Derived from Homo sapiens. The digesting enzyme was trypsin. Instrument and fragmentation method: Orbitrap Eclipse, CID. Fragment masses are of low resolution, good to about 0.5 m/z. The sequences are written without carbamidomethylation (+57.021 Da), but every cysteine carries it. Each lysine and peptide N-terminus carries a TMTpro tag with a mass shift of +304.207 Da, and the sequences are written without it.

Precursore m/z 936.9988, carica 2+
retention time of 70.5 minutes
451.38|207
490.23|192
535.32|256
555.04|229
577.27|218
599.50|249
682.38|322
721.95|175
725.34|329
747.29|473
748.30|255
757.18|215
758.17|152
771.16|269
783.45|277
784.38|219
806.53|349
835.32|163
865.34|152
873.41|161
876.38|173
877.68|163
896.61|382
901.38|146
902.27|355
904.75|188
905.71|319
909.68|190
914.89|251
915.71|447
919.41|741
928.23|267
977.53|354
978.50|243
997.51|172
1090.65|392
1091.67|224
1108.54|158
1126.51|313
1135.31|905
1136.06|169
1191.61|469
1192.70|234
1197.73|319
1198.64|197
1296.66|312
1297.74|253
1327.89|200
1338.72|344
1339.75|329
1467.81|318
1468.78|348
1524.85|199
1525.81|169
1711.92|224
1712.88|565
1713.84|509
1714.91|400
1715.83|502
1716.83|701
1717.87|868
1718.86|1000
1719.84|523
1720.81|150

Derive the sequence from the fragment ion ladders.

The precursor m/z of 936.9988 at charge 2+ translates to a neutral mass of 1871.983 Da.

y-ion series, C-terminus onward, starting at 19.018 (water plus a proton):
y ion 577.27: +558.25 = a gap (residues unknown)
y ion 747.29: +170.02 = a gap that could be A + V, or G + L/I
y ion 876.38: +129.09 = E
y ion 977.53: +101.15 = T
y ion 1090.65: +113.12 = L/I
y ion 1191.61: +100.96 = T
y ion 1338.72: +147.11 = F
y ion 1467.81: +129.09 = E
From the last y ion to the intact peptide (MH+): 405.18 = T with the terminal +304.21

b-ion ladder, read starting at the N-terminus, from a single proton (1.007):
b2 535.32: +534.31 = a gap that could be D + D, or E + T, or M + V, after taking off the terminal +304.21
b3 682.38: +147.06 = F
b4 783.45: +101.07 = T
b5 896.61: +113.16 = L/I
b6 997.51: +100.90 = T
b7 1126.51: +129.00 = E
b8 1197.73: +71.22 = A
b9 1296.66: +98.93 = V
b11 1524.85: +228.19 = a gap that could be D + L/I, or E + V, or M + P, or N + N
Remainder from the last b ion to MH+ minus water: 330.13 = a gap (residues unknown)

Result: TEFTLTEAV<228.19><330.13>, incomplete where a mass is shown. Each L may be isoleucine.

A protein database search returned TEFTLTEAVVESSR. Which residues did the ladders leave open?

Gap 228.19 -> VE (228.111)
Gap 330.13 -> SSR (330.165)
Whole peptide: calculated 1871.980 Da, measured 1871.983.

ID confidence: 99%
Matched peaks:
577.27 y5
747.29 y7 +AV
876.38 y8 +E
977.53 y9 +T
1090.65 y10 +L
1191.61 y11 +T
1338.72 y12 +F
1467.81 y13 +E
535.32 b2 +TE
682.38 b3 +F
783.45 b4 +T
896.61 b5 +L
997.51 b6 +T
1126.51 b7 +E
1197.73 b8 +A
1296.66 b9 +V
1524.85 b11 +VE
1108.54 b7-H2O
928.23 precursor-H2O^2
748.30 y7 iso1
978.50 y9 iso1
1091.67 y10 iso1
1192.70 y11 iso1
1198.64 b8 iso1
1297.74 b9 iso1
1339.75 y12 iso1
1468.78 y13 iso1
1525.81 b11 iso1